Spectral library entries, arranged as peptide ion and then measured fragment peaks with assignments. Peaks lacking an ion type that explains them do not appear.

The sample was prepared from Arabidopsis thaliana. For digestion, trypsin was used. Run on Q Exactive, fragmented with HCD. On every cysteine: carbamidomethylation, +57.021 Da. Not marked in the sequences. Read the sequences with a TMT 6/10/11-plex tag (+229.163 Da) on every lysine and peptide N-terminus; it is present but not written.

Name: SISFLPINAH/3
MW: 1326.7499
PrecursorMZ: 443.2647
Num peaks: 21
110.072 35 immonium H
120.082 100 immonium F
156.078 72 y1+
183.151 31 int LP-CO
211.146 12 int LP
227.115 26 y2+
230.172 56 whole tag
276.153 18 y5++
317.205 20 b1+
325.190 32 int PIN
341.162 34 y3+
396.229 18 int PINA
402.294 11 a2+
430.290 28 b2+
454.246 14 y4+
499.309 35 b3-H2O+
517.322 98 b3+
551.297 27 y5+
636.396 43 a4+
646.377 15 b4-H2O+
664.389 49 b4+
ID confidence: very strong, 99%

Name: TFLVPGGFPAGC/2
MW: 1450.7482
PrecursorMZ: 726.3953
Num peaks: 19
120.083 60 immonium F
141.105 27 int PA-CO
155.085 9 int PG
169.100 33 int PA
179.052 32 y1+
212.106 17 int PGG
226.123 26 int PAG
230.174 80 whole tag
236.074 43 y2+
307.115 11 y3+
331.225 12 b1+
404.167 44 y4+
478.294 37 b2+
563.387 19 a3+
591.380 100 b3+
662.460 14 a4+
690.450 76 b4+
901.550 18 b7+
1048.629 8 b8+
ID confidence: very strong, 99%

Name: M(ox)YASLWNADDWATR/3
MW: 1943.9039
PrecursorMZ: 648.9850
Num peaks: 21
136.078 17 immonium Y
158.096 7 y1-NH3+
159.094 100 immonium W
175.122 20 y1+
230.174 29 whole tag
347.210 9 y3+
377.212 8 b1+
533.292 24 y4+
540.280 10 b2+
547.315 9 b3-CH4SO+
611.314 12 b3+
634.353 23 b4-CH4SO+
680.339 13 b4-H2O+
698.349 26 b4+
747.435 11 b5-CH4SO+
783.445 7 a5+
793.420 6 b5-H2O+
811.441 17 b5+
834.385 11 y7+
931.414 7 y8-NH3+
948.435 14 y8+
ID confidence: strong, 95%